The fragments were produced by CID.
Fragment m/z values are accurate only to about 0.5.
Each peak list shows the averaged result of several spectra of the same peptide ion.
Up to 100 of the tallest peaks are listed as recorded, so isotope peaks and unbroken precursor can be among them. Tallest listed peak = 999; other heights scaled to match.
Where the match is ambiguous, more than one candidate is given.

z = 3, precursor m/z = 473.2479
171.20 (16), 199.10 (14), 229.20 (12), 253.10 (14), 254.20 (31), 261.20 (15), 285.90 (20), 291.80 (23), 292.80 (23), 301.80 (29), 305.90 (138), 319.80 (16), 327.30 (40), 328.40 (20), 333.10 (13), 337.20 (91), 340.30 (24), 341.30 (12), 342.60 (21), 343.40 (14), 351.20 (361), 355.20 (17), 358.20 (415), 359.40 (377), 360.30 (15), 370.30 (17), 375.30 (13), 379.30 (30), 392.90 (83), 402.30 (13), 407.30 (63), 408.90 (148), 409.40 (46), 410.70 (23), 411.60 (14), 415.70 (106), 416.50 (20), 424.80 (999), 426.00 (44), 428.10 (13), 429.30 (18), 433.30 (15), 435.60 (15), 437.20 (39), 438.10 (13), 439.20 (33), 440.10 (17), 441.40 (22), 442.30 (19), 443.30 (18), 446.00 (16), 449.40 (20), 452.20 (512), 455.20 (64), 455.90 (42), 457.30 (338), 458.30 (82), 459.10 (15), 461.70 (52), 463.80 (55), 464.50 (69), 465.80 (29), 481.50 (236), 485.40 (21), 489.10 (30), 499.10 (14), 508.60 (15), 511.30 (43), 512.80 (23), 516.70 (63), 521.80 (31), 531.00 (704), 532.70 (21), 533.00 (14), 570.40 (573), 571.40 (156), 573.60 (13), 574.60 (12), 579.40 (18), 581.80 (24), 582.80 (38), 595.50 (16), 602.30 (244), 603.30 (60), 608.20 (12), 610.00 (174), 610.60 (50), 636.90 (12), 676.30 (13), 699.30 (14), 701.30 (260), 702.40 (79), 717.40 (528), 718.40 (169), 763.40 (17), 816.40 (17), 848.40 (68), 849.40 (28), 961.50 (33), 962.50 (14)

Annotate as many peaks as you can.
b2+ 254.20 | a3+ 327.30 | b3-H2O+ 337.20 | b6++ 351.20 | y4+ 358.20 | y8++ 408.90 | b7-H2O++ 415.70 | b7++ 424.80 | y5+ 457.30 | y5+ iso1 458.30 | b8++ 481.50 | b9++ 531.00 | y6+ 570.40 | y6+ iso1 571.40 | y11++ 582.80 | b5+ 602.30 | b5+ iso1 603.30 | b6+ 701.30 | b6+ iso1 702.40 | y7+ 717.40 | y7+ iso1 718.40 | b7+ 848.40 | b7+ iso1 849.40 | b8+ 961.50 | b8+ iso1 962.50

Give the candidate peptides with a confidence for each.
RPTSC(cam)VM(ox)IVPGGK (0.99)

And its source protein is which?
H/ACA ribonucleoprotein complex subunit nhp2 (nhp2, Q9P7H0), residues 116 to 128.

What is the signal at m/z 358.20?
At m/z 358.20 the ion is y4+, which denotes the last 4 residues (PGGK), charge 1+.

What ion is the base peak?
Ion b7++ is the peak at m/z 424.80: the first 7 residues (RPTSCVM), charge 2+.

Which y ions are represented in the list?
y4, y5, y6, y7, y8 and y11.